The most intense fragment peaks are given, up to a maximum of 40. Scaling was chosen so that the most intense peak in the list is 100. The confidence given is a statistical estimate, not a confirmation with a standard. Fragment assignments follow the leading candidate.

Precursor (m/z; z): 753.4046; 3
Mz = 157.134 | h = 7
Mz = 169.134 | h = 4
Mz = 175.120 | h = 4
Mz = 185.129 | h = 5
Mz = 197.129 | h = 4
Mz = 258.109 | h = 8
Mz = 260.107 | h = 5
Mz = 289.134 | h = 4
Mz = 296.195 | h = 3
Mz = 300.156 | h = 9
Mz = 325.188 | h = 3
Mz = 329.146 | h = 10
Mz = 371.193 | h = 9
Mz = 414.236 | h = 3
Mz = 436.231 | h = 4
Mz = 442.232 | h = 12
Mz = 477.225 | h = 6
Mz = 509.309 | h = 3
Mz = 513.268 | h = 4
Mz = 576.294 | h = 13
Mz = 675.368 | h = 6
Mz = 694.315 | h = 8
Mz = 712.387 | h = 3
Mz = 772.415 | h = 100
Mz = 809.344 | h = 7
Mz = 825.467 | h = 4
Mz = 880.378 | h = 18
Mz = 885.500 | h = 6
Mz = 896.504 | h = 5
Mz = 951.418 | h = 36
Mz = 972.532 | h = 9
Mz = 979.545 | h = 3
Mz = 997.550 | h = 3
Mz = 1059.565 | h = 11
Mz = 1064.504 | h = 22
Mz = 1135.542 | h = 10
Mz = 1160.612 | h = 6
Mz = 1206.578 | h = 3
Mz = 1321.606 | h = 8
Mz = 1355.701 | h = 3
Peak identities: 175.120 y1 +R, 477.225 y4 +AC(+57.02)A, 576.294 y5 +V, 675.368 y6 +V, 772.415 y7 +P, 885.500 y8 +L, 972.532 y9 +S, 1059.565 y10 +S, 1160.612 y11 +T, 260.107 b2 +VC(+57.02), 712.387 b7, 825.467 b8 +L, 896.504 b9 +A, 997.550 b10 +T, 979.545 b10-H2O, 1355.701 b14-H2O, 157.134 internal LA-CO, 169.134 internal PV-CO, 185.129 internal LA, 197.129 internal PV, 289.134 internal C(+57.02)K, 325.188 internal PGAV, 509.309 internal PGAVLA
Top hit: VC(+57.02)KPGAVLATTTSSLPVVAC(+57.02)AR, 99%
Modified residues: carbamidomethylation on C2 and carbamidomethylation on C20; Formula: C96H168N28O30S2; Calculated mass: 2257.1923 Da; Explained intensity: 56%; Cleavages seen: 14 of 21; Protein match: 3-hydroxybutyryl-CoA dehydrogenase (mmgB1, A0ABY3YV66); Residues: 442-463; Protein's organism: Streptomyces rimosus; Precursor neutral mass: 2257.192 Da; Order not shown by the fragments: V1-C2, K3-V7, A19-A21

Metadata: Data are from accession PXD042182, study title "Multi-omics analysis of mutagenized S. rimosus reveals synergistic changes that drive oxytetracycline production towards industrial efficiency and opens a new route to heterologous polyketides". This sample is of Streptomyces rimosus subsp. rimosus origin. Multi-omics comparison of wild-type Streptomyces rimosus with a classical-mutagenesis oxytetracycline hyperproducer, and a derivative in which the oxytetracycline cluster was deleted, grown in mannitol minimal medium. Label-free proteomes were taken during the oxytetracycline production phase (24 h) in biological triplicates. The runs here are MaxQuant peak-list partitions that each contain spectra from all samples. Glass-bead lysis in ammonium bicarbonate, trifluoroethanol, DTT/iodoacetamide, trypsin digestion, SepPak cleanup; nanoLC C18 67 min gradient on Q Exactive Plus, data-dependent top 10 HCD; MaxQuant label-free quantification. Recorded for this sample: material: cells. Cleavage enzyme: trypsin. Note that fragments of known charge are reported as if singly charged.